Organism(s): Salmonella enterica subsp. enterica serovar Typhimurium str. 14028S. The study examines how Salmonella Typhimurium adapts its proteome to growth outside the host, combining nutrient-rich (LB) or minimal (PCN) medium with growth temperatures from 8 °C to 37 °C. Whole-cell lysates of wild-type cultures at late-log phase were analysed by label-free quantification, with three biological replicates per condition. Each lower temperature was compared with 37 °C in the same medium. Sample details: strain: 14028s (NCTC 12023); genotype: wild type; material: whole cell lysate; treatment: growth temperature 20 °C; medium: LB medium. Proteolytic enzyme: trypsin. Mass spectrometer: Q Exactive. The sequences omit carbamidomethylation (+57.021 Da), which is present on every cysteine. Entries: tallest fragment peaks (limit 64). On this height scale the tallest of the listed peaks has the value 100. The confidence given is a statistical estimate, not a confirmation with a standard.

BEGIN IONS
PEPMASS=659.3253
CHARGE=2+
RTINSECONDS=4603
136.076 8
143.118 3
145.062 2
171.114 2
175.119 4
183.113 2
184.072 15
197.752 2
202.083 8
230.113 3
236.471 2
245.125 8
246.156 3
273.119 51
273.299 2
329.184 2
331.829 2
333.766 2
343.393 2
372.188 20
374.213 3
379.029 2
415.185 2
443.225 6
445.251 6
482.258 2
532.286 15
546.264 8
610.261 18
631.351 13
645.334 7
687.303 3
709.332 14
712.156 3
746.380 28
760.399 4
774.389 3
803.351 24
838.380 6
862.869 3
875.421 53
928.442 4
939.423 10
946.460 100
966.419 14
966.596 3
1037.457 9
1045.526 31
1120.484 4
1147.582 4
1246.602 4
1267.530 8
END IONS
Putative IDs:
1) (+43.01)-TGAVAEDVSAQAR (very likely, 90%)
Modifications: carbamylation on the N-terminus; Calculated monoisotopic mass: 1316.6321 Da; Error: +3.0 ppm; Explained intensity: 68%; Measured neutral mass: 1316.636 Da; Stretches of unproven order: none
Fragment ions: {"y1": 175.119, "y2": 246.156, "y3": 374.213, "y4": 445.251, "y5": 532.286, "y6": 631.351, "y7": 746.380, "y8": 875.421, "y9": 946.460, "y10": 1045.526, "b1": 145.062, "b2": 202.083, "b3": 273.119, "b4": 372.188, "b5": 443.225, "y9-H2O": 928.442, "b2-H2O": 184.072, "a3": 245.125, "int. AV-CO": 143.118, "int. AV": 171.114, "int. VAED": 415.185}